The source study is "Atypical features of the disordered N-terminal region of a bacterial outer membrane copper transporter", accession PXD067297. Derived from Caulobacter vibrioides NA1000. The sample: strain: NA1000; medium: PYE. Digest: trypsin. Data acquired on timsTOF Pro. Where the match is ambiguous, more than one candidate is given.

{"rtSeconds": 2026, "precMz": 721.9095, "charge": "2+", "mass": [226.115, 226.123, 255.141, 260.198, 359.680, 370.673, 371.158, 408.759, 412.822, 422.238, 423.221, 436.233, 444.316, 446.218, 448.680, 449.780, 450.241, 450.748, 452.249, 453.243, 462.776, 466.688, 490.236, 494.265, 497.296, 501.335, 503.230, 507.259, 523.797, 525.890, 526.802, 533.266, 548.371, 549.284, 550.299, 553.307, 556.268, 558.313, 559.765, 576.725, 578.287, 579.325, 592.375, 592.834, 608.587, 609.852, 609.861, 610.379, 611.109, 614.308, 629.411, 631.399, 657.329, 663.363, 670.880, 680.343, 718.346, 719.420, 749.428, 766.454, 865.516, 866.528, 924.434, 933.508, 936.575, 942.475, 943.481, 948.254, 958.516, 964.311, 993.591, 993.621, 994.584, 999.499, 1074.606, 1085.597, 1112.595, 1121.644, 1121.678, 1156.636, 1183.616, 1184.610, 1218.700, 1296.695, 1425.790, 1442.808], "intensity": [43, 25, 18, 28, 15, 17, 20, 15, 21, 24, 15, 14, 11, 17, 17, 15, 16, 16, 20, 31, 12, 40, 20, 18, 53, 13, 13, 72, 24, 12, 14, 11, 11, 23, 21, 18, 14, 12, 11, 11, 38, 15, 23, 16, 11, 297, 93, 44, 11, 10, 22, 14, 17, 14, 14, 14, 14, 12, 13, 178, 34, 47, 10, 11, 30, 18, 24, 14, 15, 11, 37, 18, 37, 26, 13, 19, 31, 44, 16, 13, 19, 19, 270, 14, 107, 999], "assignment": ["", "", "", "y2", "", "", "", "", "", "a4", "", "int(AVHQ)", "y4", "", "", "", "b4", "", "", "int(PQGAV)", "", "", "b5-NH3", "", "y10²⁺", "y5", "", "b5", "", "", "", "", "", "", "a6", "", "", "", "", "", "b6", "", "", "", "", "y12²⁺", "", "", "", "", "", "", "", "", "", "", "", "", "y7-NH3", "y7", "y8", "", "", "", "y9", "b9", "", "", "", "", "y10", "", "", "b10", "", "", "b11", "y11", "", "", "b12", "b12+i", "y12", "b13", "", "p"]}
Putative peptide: [-17.0265]-QLPQGAVHQGLALK [99%]
Elemental formula: C65H107N19O18; Theoretical neutral mass: 1441.8041 Da; Explained intensity: 66%; Backbone bonds with an ion: 11 of 13; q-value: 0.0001; Species: Caulobacter vibrioides; Observed mass: 1441.804 Da; Order taken from the database: Q1-L2, H8-Q9